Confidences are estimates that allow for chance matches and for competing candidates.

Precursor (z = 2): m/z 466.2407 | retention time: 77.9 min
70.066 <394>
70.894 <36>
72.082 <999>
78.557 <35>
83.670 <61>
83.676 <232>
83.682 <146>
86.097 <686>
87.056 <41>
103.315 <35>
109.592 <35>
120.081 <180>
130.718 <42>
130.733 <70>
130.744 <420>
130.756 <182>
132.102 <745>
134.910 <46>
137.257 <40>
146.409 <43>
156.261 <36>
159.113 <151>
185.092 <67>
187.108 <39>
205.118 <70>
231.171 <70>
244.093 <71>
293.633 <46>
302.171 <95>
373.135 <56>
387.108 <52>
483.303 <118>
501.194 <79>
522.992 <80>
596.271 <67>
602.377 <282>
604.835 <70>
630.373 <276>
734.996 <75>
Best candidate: NEEGALSVL, probability 0.99
Elemental formula: C39H66N10O16
Calculated mass: 930.4658 Da
Matched intensity: 48%
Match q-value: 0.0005
Protein: Heterogeneous nuclear ribonucleoprotein R (HNRNPR, O43390)
Organism: Homo sapiens
Ion assignments: 72.082: imm. V, 86.097: imm. L/I, 87.056: a1, 132.102: y1, 159.113: SV-CO internal, 187.108: SV internal, 231.171: y2, 244.093: b2, 373.135: b3, 501.194: b5, 596.271: b6-H2O

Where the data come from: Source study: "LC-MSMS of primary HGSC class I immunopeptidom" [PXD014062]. The sample was obtained from Homo sapiens. The sample: material: ovarian tumor tissue; clinical group: high-grade serous ovarian carcinoma; extract: MHC class I immunoprecipitated peptides (W6/32). Enzyme field: none; sample not digested. Source instrument: Q Exactive HF.